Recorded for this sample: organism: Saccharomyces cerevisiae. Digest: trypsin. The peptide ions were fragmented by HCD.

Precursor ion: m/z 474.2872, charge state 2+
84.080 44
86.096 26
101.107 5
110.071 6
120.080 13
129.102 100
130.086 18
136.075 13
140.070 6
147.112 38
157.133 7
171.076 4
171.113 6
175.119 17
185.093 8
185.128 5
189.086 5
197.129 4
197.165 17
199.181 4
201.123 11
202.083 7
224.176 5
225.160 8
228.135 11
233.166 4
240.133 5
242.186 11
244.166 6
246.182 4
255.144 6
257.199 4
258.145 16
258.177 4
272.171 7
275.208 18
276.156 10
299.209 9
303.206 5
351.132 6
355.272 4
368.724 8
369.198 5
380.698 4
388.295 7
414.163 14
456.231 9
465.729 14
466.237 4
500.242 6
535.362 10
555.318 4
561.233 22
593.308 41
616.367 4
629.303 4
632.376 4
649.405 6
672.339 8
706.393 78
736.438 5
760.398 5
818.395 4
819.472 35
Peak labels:
- 706.393: y6
- 84.080: Imm-K-NH3
- 593.308: y5
- 819.472: y7
- 86.096: Imm-L/I
- 175.119: y1
- 136.075: Imm-Y
- 242.186: b2
- 225.160: b2-NH3
- 272.171: y2
- 255.144: y2-NH3
- 224.176: b2-H2O
- 101.107: a1
- 355.272: b3
Candidate sequences: {"KLLGYTPR": "98%"}
Modifications: none | Formula: C44H74N12O11 | Mass error: -0.2 ppm | Bond coverage: 5 of 7 | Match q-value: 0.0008 | Neutral mass: 946.560 Da